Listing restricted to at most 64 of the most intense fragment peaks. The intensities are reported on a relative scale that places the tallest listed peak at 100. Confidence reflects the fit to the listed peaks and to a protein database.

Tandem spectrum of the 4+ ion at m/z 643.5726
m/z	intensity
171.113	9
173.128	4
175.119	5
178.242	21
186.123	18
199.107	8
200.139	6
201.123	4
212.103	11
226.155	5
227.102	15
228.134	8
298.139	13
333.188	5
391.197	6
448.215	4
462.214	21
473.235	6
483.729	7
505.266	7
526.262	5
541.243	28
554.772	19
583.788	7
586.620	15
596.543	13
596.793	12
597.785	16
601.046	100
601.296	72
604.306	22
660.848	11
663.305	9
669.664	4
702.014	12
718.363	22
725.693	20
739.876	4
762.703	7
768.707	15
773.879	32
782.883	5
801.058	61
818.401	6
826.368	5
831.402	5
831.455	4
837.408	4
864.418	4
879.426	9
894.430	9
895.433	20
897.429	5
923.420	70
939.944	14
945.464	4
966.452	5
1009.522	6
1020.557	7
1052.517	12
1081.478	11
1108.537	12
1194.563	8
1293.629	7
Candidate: AVPEAPKGGEAEDLVGKPYSQDASR
Match probability: 99%
Modified residues: none | Calculated monoisotopic mass: 2570.2613 Da | Cleavages seen: 19 of 24 | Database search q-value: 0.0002 | Organism: Homo sapiens | Precursor neutral mass: 2570.261 Da | Residues the ladder does not order: A1-V2, G8-E10, S20-Q21, A23-S24
What each peak is: 601.046 -> y23++++, 601.296 -> y23++++ isotope, 923.420 -> y8+, 801.058 -> y23+++, 773.879 -> y14-H2O++, 604.306 -> y11++, 718.363 -> y13++, 462.214 -> y8++, 725.693 -> y21+++, 554.772 -> y10++, 186.123 -> internal KG, 768.707 -> y22+++, 227.102 -> internal PE, 939.944 -> y18++, 298.139 -> internal PEA, 1108.537 -> y10+, 702.014 -> y20+++, 1052.517 -> y20++, 660.848 -> y12++, 663.305 -> y6+, 171.113 -> b2+, 199.107 -> internal PE-CO, 818.401 -> y15++, 826.368 -> y7+, 526.262 -> y9++, 333.188 -> y3+, 782.883 -> y14++, 226.155 -> internal PK, 175.119 -> y1+, 448.215 -> y4+, 669.664 -> y19+++

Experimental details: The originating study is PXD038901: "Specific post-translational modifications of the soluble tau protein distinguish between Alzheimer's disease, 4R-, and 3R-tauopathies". Species: Homo sapiens. Sample details: material: post mortem brain cortex. Protein cleavage by trypsin. Which instrument and fragmentation? Orbitrap Fusion Lumos and HCD.